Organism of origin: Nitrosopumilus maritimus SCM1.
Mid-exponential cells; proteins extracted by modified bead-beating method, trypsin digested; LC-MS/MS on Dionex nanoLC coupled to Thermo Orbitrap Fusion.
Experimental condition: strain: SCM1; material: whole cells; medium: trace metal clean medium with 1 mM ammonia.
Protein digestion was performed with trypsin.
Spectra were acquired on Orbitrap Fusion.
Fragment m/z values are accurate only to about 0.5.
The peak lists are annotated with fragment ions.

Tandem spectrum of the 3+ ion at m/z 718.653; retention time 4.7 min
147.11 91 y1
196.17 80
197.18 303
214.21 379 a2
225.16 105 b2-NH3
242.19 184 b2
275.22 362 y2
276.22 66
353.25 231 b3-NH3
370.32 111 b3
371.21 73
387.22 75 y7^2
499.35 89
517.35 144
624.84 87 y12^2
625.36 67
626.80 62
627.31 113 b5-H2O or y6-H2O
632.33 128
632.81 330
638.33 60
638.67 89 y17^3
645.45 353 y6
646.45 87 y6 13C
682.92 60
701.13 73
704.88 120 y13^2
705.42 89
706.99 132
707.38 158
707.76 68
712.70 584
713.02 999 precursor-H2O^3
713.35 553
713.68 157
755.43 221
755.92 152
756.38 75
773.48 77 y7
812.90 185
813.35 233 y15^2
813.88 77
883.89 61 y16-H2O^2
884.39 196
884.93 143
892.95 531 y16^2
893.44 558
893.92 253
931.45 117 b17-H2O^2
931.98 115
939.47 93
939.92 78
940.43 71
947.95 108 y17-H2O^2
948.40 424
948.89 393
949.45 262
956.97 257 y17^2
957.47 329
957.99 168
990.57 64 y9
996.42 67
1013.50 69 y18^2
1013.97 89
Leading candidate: QIQC[Carbamidomethyl]DTC[Carbamidomethyl]NGSGC[Carbamidomethyl]KPGTDKK
Confidence: 0.99
Modifications: carbamidomethylation on C4, carbamidomethylation on C7 and carbamidomethylation on C12; Chemical formula: C83H140N28O33S3; Intensity explained: 40%; Source protein: Chaperone protein DnaJ (Nmar_0097, A9A136); Protein positions: 151-169; Species: Nitrosopumilus maritimus; Neutral mass: 2152.937 Da